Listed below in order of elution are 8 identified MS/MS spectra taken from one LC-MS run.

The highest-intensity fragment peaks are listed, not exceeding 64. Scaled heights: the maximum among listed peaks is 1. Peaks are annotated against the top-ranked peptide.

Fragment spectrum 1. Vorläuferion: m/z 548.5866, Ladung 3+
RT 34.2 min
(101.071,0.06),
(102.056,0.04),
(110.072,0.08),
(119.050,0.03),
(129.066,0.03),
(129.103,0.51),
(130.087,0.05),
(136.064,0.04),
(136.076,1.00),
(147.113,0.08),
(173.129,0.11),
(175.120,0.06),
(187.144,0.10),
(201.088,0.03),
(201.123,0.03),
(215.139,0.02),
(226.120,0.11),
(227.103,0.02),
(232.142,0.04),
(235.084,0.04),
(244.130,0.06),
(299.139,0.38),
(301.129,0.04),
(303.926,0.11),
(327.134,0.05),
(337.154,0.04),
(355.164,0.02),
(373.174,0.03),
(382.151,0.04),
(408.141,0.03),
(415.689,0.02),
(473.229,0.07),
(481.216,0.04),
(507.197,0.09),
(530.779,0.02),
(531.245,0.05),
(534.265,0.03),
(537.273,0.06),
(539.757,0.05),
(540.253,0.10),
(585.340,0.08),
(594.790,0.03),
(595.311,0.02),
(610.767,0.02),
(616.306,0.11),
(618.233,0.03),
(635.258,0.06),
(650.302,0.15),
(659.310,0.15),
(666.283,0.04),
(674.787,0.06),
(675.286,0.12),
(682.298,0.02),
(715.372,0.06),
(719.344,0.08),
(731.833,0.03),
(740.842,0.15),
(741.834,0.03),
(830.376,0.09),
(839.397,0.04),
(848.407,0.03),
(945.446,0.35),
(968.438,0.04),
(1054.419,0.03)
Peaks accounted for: 147.113 [y1 +K]; 534.265 [y5]; 719.344 [y8 +GGA]; 848.407 [y9 +E]; 945.446 [y10 +P]; 473.229 [y10(2+)]; 537.273 [y11(2+) +K]; 594.790 [y12(2+) +D]; 659.310 [y13(2+) +E]; 740.842 [y14(2+) +Y]; 327.134 [b2 +YY]; 129.103 [y1-18]; 130.087 [y1-17]; 830.376 [y9-18]; 415.689 [y9-18(2+)]; 650.302 [y13-18(2+)]; 731.833 [y14-18(2+)]; 299.139 [a2]; 101.071 [internal-GA-28]; 129.066 [internal-GA]; 227.103 [internal-PE]; 244.130 [internal-DK]; 355.164 [internal-EDK-18]; 373.174 [internal-EDK]; 408.141 [internal-YED]; 102.056 [imm E]; 136.076 [imm Y]
Best hit: YYEDKPEGGAC[+57.0215]AGVK
Estimated confidence: very strong
Monoisotopic mass: 1642.7297 Da
From protein: Cytochrome c oxidase assembly factor 5 (Coa5, Q99M07)
Location: 4-18
Species: Mus musculus
Observed mass: 1642.738 Da

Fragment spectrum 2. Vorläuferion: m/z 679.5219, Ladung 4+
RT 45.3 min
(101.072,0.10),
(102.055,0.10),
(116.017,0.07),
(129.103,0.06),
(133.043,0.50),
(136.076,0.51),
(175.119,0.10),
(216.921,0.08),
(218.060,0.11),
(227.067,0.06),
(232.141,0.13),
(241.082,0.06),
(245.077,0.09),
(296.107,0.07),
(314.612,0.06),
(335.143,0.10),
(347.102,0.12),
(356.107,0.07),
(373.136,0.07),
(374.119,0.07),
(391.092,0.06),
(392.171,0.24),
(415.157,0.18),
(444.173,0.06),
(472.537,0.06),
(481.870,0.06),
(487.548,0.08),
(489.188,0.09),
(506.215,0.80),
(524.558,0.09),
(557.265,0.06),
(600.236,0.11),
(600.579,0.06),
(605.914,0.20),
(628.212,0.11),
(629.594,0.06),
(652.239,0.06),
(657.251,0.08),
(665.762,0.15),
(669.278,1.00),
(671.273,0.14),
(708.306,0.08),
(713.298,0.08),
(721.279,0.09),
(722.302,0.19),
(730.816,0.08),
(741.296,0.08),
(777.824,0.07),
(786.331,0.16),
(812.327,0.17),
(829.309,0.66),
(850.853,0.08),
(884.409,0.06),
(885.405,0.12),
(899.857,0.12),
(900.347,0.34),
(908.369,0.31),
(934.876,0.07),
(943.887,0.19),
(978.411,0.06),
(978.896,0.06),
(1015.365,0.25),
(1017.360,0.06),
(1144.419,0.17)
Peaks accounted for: 175.119 [y1 +R]; 232.141 [y2 +G]; 392.171 [y3 +C[+57.0215]]; 506.215 [y4 +N]; 669.278 [y5 +Y]; 335.143 [y5(2+)]; 829.309 [y6 +C[+57.0215]]; 415.157 [y6(2+)]; 900.347 [y7 +A]; 1015.365 [y8 +D]; 1144.419 [y9 +E]; 218.060 [b2 +C[+57.0215]G]; 347.102 [b3 +E]; 628.212 [b6 +SGH]; 314.612 [b6(2+)]; 741.296 [b7 +L]; 665.762 [b12(2+)]; 444.173 [b12(3+)]; 722.302 [b13(2+) +L]; 481.870 [b13(3+)]; 786.331 [b14(2+) +Q]; 524.558 [b14(3+)]; 850.853 [b15(2+) +E]; 908.369 [b16(2+) +D]; 605.914 [b16(3+)]; 943.887 [b17(2+) +A]; 629.594 [b17(3+)]; 489.188 [y4-17]; 657.251 [b12-17(2+)]; 713.298 [b13-18(2+)]; 777.824 [b14-17(2+)]; 899.857 [b16-17(2+)]; 934.876 [b17-18(2+)]; 133.043 [a1]; 227.067 [internal-ED-18]; 245.077 [internal-ED]; 373.136 [internal-QED]; 391.092 [internal-DC[+57.0215]D]; 101.072 [imm Q]; 102.055 [imm E]; 136.076 [imm Y]
Best hit: C[+57.0215]GESGHLAKDC[+57.0215]DLQEDAC[+57.0215]YNC[+57.0215]GR
Estimated confidence: very strong
Monoisotopic mass: 2714.0578 Da
Observed mass: 2714.058 Da

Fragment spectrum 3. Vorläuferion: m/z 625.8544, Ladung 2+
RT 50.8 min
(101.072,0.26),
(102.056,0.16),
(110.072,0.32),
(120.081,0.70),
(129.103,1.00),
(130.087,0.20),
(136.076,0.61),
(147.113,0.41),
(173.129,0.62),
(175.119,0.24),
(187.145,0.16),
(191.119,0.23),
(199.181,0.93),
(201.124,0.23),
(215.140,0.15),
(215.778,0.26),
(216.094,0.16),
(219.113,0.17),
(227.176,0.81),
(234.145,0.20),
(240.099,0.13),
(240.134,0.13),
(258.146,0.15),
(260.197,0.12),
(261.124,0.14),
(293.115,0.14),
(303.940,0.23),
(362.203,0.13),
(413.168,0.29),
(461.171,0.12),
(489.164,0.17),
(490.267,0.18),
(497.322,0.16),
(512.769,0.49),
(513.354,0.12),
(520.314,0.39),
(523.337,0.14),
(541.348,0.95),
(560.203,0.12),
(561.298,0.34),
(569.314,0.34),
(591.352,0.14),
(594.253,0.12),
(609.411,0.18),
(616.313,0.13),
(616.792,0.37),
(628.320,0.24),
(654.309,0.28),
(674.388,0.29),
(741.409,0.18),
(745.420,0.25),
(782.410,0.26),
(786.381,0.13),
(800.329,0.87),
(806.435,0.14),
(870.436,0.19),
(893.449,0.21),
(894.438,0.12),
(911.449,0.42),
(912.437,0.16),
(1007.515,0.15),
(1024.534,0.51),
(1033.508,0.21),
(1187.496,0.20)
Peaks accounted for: 147.113 [y1 +K]; 362.203 [y3 +TN]; 654.309 [y5 +YE]; 782.410 [y6 +K]; 911.449 [y7 +E]; 1024.534 [y8 +I]; 512.769 [y8(2+)]; 569.314 [y9(2+) +L]; 227.176 [b2 +LL]; 129.103 [y1-18]; 130.087 [y1-17]; 1007.515 [y8-17]; 199.181 [a2]; 102.056 [imm E]; 136.076 [imm Y]
Best hit: LLIEKYETNK
Estimated confidence: very strong
Monoisotopic mass: 1249.6918 Da
From protein: 1-phosphatidylinositol 4,5-bisphosphate phosphodiesterase beta-3 (Plcb3, P51432)
Location: 274-283
Species: Mus musculus
Observed mass: 1249.694 Da

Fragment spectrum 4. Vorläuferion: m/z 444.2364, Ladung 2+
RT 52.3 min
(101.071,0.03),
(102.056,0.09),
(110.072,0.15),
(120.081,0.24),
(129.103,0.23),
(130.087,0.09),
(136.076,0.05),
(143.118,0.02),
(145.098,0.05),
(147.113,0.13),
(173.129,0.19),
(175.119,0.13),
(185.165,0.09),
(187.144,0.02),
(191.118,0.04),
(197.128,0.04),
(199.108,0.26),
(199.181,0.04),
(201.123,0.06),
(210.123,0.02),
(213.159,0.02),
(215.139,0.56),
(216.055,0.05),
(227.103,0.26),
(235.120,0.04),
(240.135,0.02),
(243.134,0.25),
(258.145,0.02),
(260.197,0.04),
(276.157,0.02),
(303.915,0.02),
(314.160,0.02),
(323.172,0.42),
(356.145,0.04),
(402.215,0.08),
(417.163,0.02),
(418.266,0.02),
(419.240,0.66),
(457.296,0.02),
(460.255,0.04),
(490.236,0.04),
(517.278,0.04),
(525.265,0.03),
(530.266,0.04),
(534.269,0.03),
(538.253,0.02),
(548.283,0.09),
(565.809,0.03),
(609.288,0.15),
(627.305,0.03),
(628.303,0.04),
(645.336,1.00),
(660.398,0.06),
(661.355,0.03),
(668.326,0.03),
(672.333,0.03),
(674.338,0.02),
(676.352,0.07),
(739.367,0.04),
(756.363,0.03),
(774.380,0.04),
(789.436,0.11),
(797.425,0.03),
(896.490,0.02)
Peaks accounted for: 175.119 [y1 +R]; 419.240 [y3 +PF]; 548.283 [y4 +E]; 645.336 [y5 +P]; 323.172 [y5(2+)]; 774.380 [y6 +E]; 243.134 [b2 +IE]; 402.215 [y3-17]; 628.303 [y5-17]; 756.363 [y6-18]; 215.139 [a2]; 199.108 [internal-EP-28]; 227.103 [internal-EP]; 356.145 [internal-EPE]; 102.056 [imm E]; 120.081 [imm F]
Best hit: IEPEPFR
Estimated confidence: very strong
Monoisotopic mass: 886.4549 Da
Observed mass: 886.458 Da

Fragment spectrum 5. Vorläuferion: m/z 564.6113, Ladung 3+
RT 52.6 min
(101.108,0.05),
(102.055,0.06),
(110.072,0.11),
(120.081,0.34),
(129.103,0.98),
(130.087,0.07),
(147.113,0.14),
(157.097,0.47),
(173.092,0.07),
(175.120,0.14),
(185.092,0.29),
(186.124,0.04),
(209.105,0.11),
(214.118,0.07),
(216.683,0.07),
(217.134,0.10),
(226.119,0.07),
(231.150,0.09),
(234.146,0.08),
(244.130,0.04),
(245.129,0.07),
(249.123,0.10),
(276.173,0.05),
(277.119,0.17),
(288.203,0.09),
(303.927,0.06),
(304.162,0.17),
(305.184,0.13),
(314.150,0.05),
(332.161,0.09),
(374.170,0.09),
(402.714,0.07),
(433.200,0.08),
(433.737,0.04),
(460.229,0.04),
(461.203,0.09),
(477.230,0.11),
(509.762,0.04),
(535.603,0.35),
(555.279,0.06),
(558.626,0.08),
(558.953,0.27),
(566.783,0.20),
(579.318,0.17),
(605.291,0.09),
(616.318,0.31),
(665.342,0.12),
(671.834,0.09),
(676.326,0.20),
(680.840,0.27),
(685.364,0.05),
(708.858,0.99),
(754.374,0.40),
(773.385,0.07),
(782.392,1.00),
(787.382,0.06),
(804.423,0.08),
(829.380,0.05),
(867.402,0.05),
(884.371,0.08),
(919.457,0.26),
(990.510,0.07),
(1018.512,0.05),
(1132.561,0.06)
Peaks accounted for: 147.113 [y1 +K]; 234.146 [y2 +S]; 305.184 [y3 +A]; 477.230 [y5 +GD]; 605.291 [y6 +Q]; 676.326 [y7 +A]; 804.423 [y8 +K]; 402.714 [y8(2+)]; 919.457 [y9 +D]; 460.229 [y9(2+)]; 1018.512 [y10 +V]; 509.762 [y10(2+)]; 1132.561 [y11 +N]; 566.783 [y11(2+)]; 616.318 [y12(2+) +V]; 680.840 [y13(2+) +E]; 754.374 [y14(2+) +F]; 535.603 [y15(3+) +P]; 185.092 [b2 +SP]; 332.161 [b3 +F]; 461.203 [b4 +E]; 773.385 [b7 +VNV]; 129.103 [y1-18]; 130.087 [y1-17]; 671.834 [y13-18(2+)]; 314.150 [b3-18]; 157.097 [a2]; 304.162 [a3]; 186.124 [internal-VN-28]; 214.118 [internal-VN]; 217.134 [internal-PF-28]; 244.130 [internal-DK]; 245.129 [internal-PF]; 249.123 [internal-FE-28]; 277.119 [internal-FE]; 374.170 [internal-PFE]; 101.108 [imm K]; 102.055 [imm E]; 120.081 [imm F]
Best hit: SPFEVNVDKAQGDASK
Estimated confidence: very strong
Monoisotopic mass: 1690.8162 Da
From protein: Filamin-B (Flnb, Q80X90)
Location: 341-356
Species: Mus musculus
Observed mass: 1690.812 Da

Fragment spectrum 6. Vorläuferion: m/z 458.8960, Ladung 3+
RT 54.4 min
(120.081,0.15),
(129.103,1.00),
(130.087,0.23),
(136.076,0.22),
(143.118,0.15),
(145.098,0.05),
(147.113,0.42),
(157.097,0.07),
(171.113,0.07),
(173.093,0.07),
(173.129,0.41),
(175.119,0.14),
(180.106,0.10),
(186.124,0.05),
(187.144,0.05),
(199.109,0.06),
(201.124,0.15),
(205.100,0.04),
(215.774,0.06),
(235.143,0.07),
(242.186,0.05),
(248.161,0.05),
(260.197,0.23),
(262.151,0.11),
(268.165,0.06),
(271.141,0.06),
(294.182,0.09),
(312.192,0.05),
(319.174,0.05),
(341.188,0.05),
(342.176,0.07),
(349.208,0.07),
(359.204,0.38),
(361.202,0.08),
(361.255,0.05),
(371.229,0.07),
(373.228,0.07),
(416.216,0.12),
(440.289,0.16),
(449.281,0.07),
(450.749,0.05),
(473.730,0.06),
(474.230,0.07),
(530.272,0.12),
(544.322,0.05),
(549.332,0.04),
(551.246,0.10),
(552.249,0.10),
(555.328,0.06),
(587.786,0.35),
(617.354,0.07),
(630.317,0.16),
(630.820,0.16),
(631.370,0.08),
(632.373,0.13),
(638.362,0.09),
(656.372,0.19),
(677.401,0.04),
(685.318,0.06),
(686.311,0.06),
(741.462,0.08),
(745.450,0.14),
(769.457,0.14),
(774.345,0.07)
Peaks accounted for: 175.119 [y1 +R]; 416.216 [y7(2+)]; 473.730 [y8(2+) +D]; 530.272 [y9(2+) +L]; 587.786 [y10(2+) +D]; 201.124 [b2 +SI]; 173.129 [a2]
Best hit: SIDLDSVC[+57.0215]GRPR
Estimated confidence: strong
Monoisotopic mass: 1373.6721 Da
From protein: Serine protease 32 (Prss32, E9Q409)
Location: 38-49
Species: Mus musculus
Observed mass: 1373.666 Da
Apparently also in the isolation window: SGKYDLDFKSPDDPSR, charge 4, m/z 457.47; its peaks: 262.151 [y2]; 359.204 [y3]; 474.230 [y4]; 551.246 [b5]; 686.311 [y6]

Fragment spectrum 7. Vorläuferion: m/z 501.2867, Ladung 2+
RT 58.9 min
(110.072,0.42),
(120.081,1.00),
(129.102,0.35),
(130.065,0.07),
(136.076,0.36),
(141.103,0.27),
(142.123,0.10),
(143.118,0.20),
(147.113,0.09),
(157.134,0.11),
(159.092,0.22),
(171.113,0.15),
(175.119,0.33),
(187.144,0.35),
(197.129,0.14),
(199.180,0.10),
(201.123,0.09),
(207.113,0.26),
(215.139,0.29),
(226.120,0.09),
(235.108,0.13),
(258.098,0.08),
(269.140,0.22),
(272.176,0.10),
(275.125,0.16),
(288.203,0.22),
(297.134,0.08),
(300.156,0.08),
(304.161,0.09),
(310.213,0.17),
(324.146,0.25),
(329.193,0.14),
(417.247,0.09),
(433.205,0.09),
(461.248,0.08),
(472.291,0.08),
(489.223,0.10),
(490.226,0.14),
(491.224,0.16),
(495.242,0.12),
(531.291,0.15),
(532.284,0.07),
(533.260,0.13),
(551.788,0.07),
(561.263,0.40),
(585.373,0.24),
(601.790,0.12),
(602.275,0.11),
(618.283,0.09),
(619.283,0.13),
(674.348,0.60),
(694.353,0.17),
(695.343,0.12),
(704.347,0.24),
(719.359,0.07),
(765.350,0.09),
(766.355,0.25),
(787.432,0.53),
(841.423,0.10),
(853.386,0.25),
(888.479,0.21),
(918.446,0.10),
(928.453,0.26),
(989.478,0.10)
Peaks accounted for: 175.119 [y1 +R]; 304.161 [y2 +E]; 433.205 [y3 +E]; 561.263 [y4 +Q]; 674.348 [y5 +L]; 787.432 [y6 +I]; 888.479 [y7 +T]; 215.139 [b2 +LT]; 197.129 [b2-18]; 310.213 [b3-18]; 187.144 [a2]
Best hit: LTILQEER
Estimated confidence: very strong
Monoisotopic mass: 1000.5553 Da
From protein: Golgb1 protein (Golgb1, B2RWW2)
Location: 1530-1537
Species: Mus musculus
Observed mass: 1000.559 Da
Apparently also in the isolation window: IWHHSFYNELR, charge 3, m/z 501.25; its peaks: 288.203 [y2]; 417.247 [y3]; 531.291 [y4]; 694.353 [y5]; 841.423 [y6]; 928.453 [y7]

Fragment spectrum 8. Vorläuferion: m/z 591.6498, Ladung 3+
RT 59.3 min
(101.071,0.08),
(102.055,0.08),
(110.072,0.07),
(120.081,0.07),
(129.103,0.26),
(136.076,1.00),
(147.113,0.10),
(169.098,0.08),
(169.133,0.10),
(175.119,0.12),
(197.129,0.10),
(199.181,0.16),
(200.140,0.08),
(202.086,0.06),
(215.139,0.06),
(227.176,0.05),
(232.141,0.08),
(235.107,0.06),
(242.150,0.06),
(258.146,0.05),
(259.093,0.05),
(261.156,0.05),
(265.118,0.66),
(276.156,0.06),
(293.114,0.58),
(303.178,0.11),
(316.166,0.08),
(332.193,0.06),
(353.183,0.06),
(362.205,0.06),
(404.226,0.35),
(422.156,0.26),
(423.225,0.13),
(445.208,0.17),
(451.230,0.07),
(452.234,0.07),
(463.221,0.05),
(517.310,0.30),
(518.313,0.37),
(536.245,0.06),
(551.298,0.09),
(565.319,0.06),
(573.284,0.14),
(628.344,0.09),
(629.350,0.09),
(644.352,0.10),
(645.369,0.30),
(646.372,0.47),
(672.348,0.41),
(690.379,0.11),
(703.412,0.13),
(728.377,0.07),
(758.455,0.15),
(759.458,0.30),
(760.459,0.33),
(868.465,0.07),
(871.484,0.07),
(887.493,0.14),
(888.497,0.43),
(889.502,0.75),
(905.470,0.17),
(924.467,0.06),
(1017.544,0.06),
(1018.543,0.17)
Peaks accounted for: 147.113 [y1 +K]; 261.156 [y2 +N]; 362.205 [y3 +T]; 690.379 [y6 +SLQ]; 905.470 [y8 +SQ]; 551.298 [y10(2+) +PV]; 573.284 [b4]; 672.348 [b5 +V]; 868.465 [b7 +PV]; 129.103 [y1-18]; 644.352 [a5]; 101.071 [imm Q]; 102.055 [imm E]
Best hit: RWETVPVSQSLQTNK
Estimated confidence: strong
Monoisotopic mass: 1771.9217 Da
From protein: Vacuolar protein-sorting-associated protein 36 (Vps36, Q91XD6)
Location: 130-144
Species: Mus musculus
Observed mass: 1771.928 Da
Apparently also in the isolation window: YEELQITAGR, charge 2, m/z 590.31; its peaks: 175.119 [y1]; 232.141 [y2]; 293.114 [b2]; 303.178 [y3]; 404.226 [y4]; 422.156 [b3]; 517.310 [y5]; 645.369 [y6]; 758.455 [y7]; 887.493 [y8]

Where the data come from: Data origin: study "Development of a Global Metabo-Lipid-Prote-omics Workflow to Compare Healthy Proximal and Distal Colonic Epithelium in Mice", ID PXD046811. Origin (species): Mus musculus. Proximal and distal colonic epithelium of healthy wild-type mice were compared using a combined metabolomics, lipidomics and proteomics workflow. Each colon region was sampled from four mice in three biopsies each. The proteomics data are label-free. Recorded for this sample: genotype: wild type; health: healthy. Digestion was done with trypsin. Spectra were acquired by HCD fragmentation; the instrument was Q Exactive HF-X.